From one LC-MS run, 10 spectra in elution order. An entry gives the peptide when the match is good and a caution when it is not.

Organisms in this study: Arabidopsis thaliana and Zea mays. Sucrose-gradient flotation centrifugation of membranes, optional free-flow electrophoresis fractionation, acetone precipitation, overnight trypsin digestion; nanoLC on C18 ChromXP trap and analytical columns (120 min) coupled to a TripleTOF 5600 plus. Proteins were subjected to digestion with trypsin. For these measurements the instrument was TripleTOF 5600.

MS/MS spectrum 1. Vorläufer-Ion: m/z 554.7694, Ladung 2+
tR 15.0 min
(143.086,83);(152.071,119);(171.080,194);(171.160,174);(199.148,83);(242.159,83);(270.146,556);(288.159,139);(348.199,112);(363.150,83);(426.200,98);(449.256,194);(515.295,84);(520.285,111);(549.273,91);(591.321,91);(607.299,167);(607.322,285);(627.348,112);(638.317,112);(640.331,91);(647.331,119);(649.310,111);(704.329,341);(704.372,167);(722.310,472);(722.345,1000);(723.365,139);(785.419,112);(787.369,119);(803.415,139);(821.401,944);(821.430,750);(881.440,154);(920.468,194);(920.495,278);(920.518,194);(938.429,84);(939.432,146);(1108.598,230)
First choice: unassigned
Precursor neutral mass: 1107.524 Da

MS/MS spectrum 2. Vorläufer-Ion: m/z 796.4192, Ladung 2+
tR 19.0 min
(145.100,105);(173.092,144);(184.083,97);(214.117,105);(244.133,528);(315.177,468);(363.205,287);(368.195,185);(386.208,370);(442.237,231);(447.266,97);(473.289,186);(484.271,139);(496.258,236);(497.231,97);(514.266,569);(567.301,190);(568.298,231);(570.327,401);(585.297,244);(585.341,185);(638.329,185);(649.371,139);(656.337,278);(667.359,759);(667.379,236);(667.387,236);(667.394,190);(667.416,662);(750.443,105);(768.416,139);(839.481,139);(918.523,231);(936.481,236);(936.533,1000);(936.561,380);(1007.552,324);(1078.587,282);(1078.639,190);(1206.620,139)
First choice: [+42.0106]-MVIQAAFRTDEIR
Assignment confidence: 55%
Also possible: other (prob. 45%)
Precursor neutral mass: 1590.824 Da
Labelled peaks:
936.48  y(7)+
1206.62  y(10)+
386.21  b(3)+
514.27  b(4)+
585.30  b(5)+
656.34  b(6)+
368.20  b(3)-H2O+
496.26  b(4)-H2O+
497.23  b(4)-NH3+
567.30  b(5)-H2O+
638.33  b(6)-H2O+

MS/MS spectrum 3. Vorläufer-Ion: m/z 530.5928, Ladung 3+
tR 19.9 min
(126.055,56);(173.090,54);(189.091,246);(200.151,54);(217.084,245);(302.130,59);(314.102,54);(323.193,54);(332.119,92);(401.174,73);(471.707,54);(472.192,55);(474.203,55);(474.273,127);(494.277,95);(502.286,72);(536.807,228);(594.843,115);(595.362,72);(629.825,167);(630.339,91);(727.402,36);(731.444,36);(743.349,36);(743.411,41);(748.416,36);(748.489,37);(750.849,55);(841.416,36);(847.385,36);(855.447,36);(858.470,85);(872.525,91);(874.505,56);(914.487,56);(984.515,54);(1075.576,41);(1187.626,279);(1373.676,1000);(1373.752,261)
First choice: SEDADAEGAVRGTGVR
Assignment confidence: 80%
Also possible: other (prob. 20%)
Precursor neutral mass: 1588.757 Da
Labelled peaks:
323.19  y(6)++
872.53  y(9)+
536.81  y(11)++
1187.63  y(12)+
629.83  y(13)++
1373.68  y(14)+
217.08  b(2)+
332.12  b(3)+
727.40  y(7)-NH3+
855.45  y(9)-NH3+
984.52  y(10)-NH3+
743.35  y(15)-NH3++
314.10  b(3)-H2O+
189.09  a(2)+

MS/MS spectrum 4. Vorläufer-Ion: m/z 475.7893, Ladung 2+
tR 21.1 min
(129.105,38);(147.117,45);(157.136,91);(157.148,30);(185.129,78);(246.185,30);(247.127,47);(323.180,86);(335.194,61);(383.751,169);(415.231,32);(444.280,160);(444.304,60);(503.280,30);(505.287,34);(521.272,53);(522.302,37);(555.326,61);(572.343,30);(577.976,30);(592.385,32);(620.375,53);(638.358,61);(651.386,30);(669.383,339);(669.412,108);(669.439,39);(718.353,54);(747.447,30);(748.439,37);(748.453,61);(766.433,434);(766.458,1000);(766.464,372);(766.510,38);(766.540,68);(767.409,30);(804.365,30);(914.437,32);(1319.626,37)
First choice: ALPPQPTVK
Assignment confidence: 95%
Monoisotopic mass: 949.5597 Da | Precursor error: +4.6 ppm | Share of listed intensity explained: 50% | Precursor neutral mass: 949.564 Da | Residues whose order the peaks leave open: A1-L2, P6-T7
Labelled peaks:
147.12  y(1)+
246.19  y(2)+
444.28  y(4)+
572.34  y(5)+
669.38  y(6)+
335.19  y(6)++
766.46  y(7)+
185.13  b(2)+
129.11  y(1)-H2O+
555.33  y(5)-NH3+
651.39  y(6)-H2O+
748.44  y(7)-H2O+
157.14  a(2)+
521.27  int(PPQPT)

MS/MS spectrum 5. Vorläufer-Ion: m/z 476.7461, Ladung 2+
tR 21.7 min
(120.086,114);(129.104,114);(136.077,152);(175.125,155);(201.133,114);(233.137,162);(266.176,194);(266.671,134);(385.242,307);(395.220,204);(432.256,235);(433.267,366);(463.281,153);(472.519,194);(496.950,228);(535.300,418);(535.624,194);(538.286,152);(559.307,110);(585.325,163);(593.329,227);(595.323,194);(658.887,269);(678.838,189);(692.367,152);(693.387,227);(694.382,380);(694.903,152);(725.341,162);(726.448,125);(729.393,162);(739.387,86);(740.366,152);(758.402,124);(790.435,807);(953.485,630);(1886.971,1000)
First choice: not identified
Precursor neutral mass: 951.478 Da

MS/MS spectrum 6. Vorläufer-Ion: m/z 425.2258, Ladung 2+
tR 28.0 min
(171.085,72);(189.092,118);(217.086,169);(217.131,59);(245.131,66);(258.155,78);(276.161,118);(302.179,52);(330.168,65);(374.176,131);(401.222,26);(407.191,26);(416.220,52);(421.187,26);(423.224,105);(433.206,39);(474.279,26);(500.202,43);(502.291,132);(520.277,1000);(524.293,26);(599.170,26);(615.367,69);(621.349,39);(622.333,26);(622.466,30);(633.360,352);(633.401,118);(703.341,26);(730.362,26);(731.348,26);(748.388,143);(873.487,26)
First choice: TDIPFEK
Assignment confidence: 90%
Monoisotopic mass: 848.4280 Da | Precursor error: +10.7 ppm | Share of listed intensity explained: 77% | Precursor neutral mass: 848.437 Da | Residues whose order the peaks leave open: none
Labelled peaks:
276.16  y(2)+
423.22  y(3)+
520.28  y(4)+
633.36  y(5)+
748.39  y(6)+
217.09  b(2)+
330.17  b(3)+
703.34  b(6)+
615.37  y(5)-H2O+
730.36  y(6)-H2O+
731.35  y(6)-NH3+
189.09  a(2)+
302.18  a(3)+
416.22  p-H2O++
217.13  int(PF-CO)
245.13  int(PF)
374.18  int(PFE)

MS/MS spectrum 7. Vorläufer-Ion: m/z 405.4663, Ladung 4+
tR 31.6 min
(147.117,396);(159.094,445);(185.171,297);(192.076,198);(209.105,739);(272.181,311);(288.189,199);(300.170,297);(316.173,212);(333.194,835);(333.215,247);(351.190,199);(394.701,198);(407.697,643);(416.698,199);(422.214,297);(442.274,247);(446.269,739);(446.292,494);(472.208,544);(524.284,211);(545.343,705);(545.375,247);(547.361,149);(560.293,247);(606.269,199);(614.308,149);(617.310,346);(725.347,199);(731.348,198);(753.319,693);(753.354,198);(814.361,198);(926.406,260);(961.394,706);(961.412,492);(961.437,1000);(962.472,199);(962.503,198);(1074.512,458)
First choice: AHGGVHDGTEIVLWK
Assignment confidence: 95%
Monoisotopic mass: 1617.8263 Da | Precursor error: +6.0 ppm | Share of listed intensity explained: 52% | Precursor neutral mass: 1617.836 Da | Residues whose order the peaks leave open: A1-H2, G3-V5, H6-G8
Labelled peaks:
147.12  y(1)+
333.19  y(2)+
446.27  y(3)+
545.34  y(4)+
209.11  b(2)+
422.21  b(5)+
731.35  b(8)+
416.70  b(9)++
961.41  b(10)+
1074.51  b(11)+
316.17  y(2)-NH3+
814.36  b(9)-H2O+
407.70  b(9)-H2O++
472.21  b(10)-H2O++
272.18  int(LW-CO)
300.17  int(LW)
159.09  immonium W

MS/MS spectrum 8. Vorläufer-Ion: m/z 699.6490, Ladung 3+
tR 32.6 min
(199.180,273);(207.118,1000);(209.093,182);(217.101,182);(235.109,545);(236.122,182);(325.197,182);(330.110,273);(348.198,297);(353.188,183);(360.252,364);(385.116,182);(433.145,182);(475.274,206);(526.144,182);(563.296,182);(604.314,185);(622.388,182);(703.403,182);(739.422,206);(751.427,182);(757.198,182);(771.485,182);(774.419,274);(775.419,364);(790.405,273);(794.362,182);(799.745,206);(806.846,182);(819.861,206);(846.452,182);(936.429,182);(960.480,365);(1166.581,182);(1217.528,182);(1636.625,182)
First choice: SFLIESDDDDDAAVEDGKR
Assignment confidence: 90%
Monoisotopic mass: 2095.9182 Da | Precursor error: +3.3 ppm | Share of listed intensity explained: 34% | Precursor neutral mass: 2095.925 Da | Residues whose order the peaks leave open: S1-F2, I4-D10, D11-A12, A13-V14, D16-R19
Labelled peaks:
475.27  y(4)+
604.31  y(5)+
774.42  y(7)+
960.48  y(9)+
235.11  b(2)+
348.20  b(3)+
217.10  b(2)-H2O+
207.12  a(2)+

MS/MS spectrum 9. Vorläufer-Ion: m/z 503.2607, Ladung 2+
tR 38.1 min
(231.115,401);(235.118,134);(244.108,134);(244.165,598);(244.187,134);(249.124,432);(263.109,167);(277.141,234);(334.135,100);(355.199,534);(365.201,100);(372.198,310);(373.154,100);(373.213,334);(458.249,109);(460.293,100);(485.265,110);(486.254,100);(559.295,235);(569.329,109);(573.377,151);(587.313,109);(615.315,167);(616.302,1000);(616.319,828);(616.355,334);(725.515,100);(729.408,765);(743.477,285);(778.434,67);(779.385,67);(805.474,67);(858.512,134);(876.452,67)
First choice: EFLGWEPK
Assignment confidence: 90%
Monoisotopic mass: 1004.4967 Da | Precursor error: +10.0 ppm | Share of listed intensity explained: 55% | Precursor neutral mass: 1004.507 Da | Residues whose order the peaks leave open: P7-K8
Labelled peaks:
244.17  y(2)+
373.21  y(3)+
559.30  y(4)+
616.30  y(5)+
729.41  y(6)+
365.20  y(6)++
876.45  y(7)+
355.20  y(3)-H2O+
372.20  b(3)-H2O+
615.32  b(5)-H2O+
249.12  a(2)+
244.11  int(GW)
373.15  int(GWE)

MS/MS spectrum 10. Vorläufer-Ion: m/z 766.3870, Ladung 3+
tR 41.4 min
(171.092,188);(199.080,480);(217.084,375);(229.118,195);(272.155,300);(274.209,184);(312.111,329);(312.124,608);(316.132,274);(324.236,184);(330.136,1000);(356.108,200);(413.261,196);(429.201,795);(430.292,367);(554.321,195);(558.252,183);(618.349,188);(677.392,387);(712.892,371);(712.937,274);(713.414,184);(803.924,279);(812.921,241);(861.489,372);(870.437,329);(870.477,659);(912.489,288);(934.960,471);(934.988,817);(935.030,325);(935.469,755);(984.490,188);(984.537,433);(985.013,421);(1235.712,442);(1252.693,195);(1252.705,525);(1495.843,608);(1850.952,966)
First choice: [+42.0106]-ASEVEDEAATPLLANGAADVRR
Assignment confidence: 90%
Monoisotopic mass: 2296.1295 Da | Precursor error: +4.2 ppm | Share of listed intensity explained: 63% | Protein match: Glycerophosphocholine acyltransferase 1 (LOC100191271, B4F879) | Precursor neutral mass: 2296.139 Da | Residues whose order the peaks leave open: A1-E3, P11-D19, V20-R22
Labelled peaks:
430.29  y(3)+
1252.71  y(12)+
677.39  y(13)++
712.89  y(14)++
1495.84  y(15)+
812.92  y(16)++
870.44  y(17)++
934.99  y(18)++
984.49  y(19)++
330.14  b(3)+
429.20  b(4)+
558.25  b(5)+
413.26  y(3)-NH3+
912.49  y(9)-NH3+
1235.71  y(12)-NH3+
618.35  y(12)-NH3++
803.92  y(16)-H2O++
861.49  y(17)-H2O++
1850.95  y(18)-H2O+
312.12  b(3)-H2O+
217.08  int(SE)
229.12  int(EV)
324.24  int(PLL)